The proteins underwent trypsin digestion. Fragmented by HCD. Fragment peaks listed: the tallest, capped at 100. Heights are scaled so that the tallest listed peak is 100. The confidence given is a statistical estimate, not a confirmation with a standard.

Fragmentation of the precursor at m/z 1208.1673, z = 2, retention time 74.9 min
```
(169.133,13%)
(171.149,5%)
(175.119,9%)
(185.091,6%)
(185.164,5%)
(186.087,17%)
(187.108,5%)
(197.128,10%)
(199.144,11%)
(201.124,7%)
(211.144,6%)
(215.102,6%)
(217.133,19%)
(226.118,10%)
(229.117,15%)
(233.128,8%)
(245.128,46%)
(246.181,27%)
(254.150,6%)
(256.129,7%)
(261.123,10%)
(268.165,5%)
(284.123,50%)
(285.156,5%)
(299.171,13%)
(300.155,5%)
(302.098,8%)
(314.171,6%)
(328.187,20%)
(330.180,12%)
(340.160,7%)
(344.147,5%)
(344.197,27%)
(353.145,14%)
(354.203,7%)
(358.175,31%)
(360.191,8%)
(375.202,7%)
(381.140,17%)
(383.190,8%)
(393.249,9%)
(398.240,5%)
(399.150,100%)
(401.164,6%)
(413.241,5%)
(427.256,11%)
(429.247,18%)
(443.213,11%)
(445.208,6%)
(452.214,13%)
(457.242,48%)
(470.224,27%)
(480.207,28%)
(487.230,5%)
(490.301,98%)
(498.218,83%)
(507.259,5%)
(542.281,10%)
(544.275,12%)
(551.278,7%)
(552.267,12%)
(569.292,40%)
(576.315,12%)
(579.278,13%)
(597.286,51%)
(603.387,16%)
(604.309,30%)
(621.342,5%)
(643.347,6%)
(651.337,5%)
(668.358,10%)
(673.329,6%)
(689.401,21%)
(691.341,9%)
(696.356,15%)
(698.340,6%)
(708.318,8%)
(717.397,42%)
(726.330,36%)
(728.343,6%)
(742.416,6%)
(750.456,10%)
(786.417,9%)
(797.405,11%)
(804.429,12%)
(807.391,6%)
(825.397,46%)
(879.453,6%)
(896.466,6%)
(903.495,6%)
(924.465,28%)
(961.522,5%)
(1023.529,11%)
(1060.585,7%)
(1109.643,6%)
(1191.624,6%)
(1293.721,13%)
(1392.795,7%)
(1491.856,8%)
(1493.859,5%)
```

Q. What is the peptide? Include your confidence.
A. VPGEDVVEVVVSPPYVFLPFVK
Confidence: confident

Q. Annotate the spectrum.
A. PGED internal (399.15) | y4 (490.30) | b5 (498.22) | b6 (597.29) | PGE internal (284.12) | PPYV internal (457.24) | b8 (825.40) | PPYVFL internal (717.40) | a6 (569.29) | PPY internal (358.18) | PPYVF internal (604.31) | b9 (924.47) | b5-H2O (480.21) | y2 (246.18) | PFV internal (344.20) | a5 (470.22) | VVE internal (328.19) | y5 (603.39) | b7 (696.36) | a2 (169.13) | b6-H2O (579.28) | y11 (1293.72) | b10 (1023.53) | EDVV internal (443.21) | a8 (797.41) | VVEV internal (427.26) | b2 (197.13) | a7 (668.36) | y6 (750.46) | y3 (393.25) | b4 (383.19) | PYV internal (360.19) | GED internal (302.10) | y13 (1491.86) | y12 (1392.80) | SPPY internal (445.21) | DVV internal (314.17) | a9 (896.47) | y9 (1109.64) | b3 (254.15) | GEDV internal (401.16) | b8-H2O (807.39) | b12-H2O (1191.62) | EDV internal (344.15) | PYVF internal (507.26)

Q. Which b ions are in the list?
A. b2, b3, b4, b5, b6, b7, b8, b9 and b10.